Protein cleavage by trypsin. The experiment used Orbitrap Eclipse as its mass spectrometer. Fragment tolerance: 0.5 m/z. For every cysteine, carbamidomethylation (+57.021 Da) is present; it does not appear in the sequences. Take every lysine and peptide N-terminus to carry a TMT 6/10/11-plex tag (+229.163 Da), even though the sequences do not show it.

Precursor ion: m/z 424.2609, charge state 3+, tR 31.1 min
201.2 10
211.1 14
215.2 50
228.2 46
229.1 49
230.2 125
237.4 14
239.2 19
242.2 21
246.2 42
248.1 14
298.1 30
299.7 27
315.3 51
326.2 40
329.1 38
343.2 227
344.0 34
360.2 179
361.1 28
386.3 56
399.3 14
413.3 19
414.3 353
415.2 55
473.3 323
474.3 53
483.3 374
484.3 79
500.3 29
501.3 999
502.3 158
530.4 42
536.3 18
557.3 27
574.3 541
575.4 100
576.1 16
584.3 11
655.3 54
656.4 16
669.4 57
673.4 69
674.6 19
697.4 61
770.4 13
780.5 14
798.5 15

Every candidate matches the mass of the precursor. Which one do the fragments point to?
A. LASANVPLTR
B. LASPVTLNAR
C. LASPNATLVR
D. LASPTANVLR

Option: B; peptide: LASPVTLNAR.

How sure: very strong
Ions assigned: b3+ 501.3, y5+ 574.3, b3-H2O+ 483.3, b2+ 414.3, y4+ 473.3, b1+ or y3-NH3+ 343.2, y3+ 360.2, b3+ isotope 502.3, y5+ isotope 575.4, b3-H2O+ isotope 484.3, y6+ 673.4, b5+ 697.4, b2+ isotope 415.2, y6-H2O+ 655.3, y4+ isotope 474.3, a1+ 315.3, y2-NH3+ 229.1, y2+ 246.2, y3+ isotope 361.1, y5-NH3+ 557.3, y6+ isotope 674.6, y6-H2O+ isotope 656.4, b6+ 798.5